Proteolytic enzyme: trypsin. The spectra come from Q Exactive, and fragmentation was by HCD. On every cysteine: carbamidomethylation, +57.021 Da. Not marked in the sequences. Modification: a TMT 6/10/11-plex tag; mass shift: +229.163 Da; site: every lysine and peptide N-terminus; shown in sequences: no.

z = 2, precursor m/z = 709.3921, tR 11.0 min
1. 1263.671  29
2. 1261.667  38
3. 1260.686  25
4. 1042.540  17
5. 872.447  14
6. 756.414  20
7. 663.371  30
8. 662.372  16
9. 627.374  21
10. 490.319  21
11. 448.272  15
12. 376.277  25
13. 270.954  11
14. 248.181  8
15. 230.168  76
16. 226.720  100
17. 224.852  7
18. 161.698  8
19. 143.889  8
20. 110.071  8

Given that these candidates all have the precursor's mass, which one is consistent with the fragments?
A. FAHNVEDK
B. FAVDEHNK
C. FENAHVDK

FAVDEHNK, labeled B.

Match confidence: 0.99
Peak identities: [(230.168, "tag ion"), (376.277, "y1"), (627.374, "y3"), (490.319, "y2"), (756.414, "y4"), (1042.540, "b7"), (662.372, "b4"), (448.272, "b2"), (110.071, "imm H")]